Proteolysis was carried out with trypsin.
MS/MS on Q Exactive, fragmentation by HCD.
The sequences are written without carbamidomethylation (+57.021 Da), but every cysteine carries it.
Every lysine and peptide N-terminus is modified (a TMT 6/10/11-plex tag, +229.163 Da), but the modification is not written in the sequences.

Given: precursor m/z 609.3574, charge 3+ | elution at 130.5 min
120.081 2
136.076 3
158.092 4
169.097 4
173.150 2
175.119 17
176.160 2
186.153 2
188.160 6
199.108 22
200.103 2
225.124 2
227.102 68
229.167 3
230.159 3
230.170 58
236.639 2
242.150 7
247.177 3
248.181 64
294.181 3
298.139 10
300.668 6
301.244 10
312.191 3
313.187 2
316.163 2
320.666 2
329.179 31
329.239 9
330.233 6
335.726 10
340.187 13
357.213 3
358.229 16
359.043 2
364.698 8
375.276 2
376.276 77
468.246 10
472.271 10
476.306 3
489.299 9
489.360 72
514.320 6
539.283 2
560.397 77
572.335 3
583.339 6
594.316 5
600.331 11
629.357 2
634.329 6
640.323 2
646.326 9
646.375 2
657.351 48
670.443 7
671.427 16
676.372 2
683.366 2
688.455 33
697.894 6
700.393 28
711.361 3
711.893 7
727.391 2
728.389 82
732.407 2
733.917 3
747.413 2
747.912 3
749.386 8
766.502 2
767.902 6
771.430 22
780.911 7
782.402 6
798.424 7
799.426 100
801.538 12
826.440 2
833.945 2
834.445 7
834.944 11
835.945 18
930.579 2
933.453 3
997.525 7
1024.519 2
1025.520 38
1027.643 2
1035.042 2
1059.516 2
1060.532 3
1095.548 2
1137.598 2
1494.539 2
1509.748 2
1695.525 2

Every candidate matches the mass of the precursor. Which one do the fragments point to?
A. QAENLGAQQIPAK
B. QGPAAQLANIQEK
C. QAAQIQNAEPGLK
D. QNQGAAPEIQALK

QNQGAAPEIQALK, listed as D. Matched b and y ions: 2 for A, 3 for B, 3 for C and 15 for D.

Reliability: secure
What each peak is: y1 +K at 376.28, y2 +L at 489.36, y3 +A at 560.40, y4 +Q at 688.46, y5 +I at 801.54, y6 +E at 930.58, y7 +P at 1027.64, y7^2 at 514.32, b1 +Q at 358.23, b2 +N at 472.27, b3 +Q at 600.33, b4 +G at 657.35, b5 +A at 728.39, b6 +A at 799.43, b8 +PE at 1025.52, y4-18 at 670.44, y4-17 at 671.43, b4-17 at 640.32, b5-17 at 711.36, b6-17 at 782.40, a1 at 330.23, a3 at 572.34, a4 at 629.36, a5 at 700.39, a6 at 771.43, a8 at 997.53, int. AP at 169.10, int. PE-28 at 199.11, int. QA at 200.10, int. PE at 227.10, int. IQ at 242.15, int. APE at 298.14, int. IQA at 313.19, int. PEI at 340.19, int. PEIQ at 468.25, int. PEIQA at 539.28, intact tag at 230.17